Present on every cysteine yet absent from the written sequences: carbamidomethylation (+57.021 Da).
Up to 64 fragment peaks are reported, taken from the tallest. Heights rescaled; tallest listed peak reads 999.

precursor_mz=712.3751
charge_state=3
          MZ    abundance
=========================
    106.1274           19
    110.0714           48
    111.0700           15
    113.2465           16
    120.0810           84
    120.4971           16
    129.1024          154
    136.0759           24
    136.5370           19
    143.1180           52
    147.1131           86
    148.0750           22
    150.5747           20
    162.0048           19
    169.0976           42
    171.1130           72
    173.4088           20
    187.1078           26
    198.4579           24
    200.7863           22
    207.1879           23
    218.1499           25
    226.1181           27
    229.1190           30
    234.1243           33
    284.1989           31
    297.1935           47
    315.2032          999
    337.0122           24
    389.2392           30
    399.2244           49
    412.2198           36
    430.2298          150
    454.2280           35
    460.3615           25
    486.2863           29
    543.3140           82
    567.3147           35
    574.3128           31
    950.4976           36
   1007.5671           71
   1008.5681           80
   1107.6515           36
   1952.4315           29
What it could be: none found
Precursor neutral mass: 2134.103 Da

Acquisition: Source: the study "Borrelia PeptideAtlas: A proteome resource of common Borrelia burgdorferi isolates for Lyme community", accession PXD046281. The sample derives from Borreliella burgdorferi. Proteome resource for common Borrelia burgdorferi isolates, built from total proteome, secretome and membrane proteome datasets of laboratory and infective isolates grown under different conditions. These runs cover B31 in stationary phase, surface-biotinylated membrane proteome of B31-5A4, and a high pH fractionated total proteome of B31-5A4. Experimental condition: run type: fraction series; strain: B31-5A4; extract: total proteome, high pH reversed-phase fractionation; fraction: fraction 4.